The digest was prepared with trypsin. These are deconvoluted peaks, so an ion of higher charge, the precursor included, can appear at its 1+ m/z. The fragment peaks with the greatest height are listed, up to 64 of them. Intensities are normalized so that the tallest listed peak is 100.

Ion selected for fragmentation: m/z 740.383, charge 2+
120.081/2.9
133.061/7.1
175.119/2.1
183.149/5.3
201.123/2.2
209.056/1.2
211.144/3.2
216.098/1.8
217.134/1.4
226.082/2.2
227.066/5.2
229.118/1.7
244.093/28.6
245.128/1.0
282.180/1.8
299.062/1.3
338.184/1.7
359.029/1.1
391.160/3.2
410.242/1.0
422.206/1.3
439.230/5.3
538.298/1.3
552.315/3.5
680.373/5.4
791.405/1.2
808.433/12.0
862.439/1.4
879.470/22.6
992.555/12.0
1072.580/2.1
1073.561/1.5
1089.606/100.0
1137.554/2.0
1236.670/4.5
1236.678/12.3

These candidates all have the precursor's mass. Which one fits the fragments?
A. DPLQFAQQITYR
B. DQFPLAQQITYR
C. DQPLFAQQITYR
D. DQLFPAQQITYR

Option B. A count of matched b and y ions gives 7 for A, 12 for B, 9 for C and 9 for D.

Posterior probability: 99%
Marked peaks: 1089.606 y9, 244.093 b2, 879.470 y7, 808.433 y6, 992.555 y8, 680.373 y5, 439.230 y3, 183.149 internal PL-CO, 227.066 b2-NH3, 1236.670 y10, 552.315 y4, 211.144 internal PL, 391.160 b3, 120.081 Imm-F, 226.082 b2-H2O, 175.119 y1, 1072.580 y9-NH3, 282.180 internal PLA, 216.098 a2, 338.184 y2, 217.134 internal FP-CO, 862.439 y7-NH3, 422.206 y3-NH3, 538.298 internal PLAQQ, 791.405 y6-NH3, 245.128 internal FP, 410.242 internal PLAQ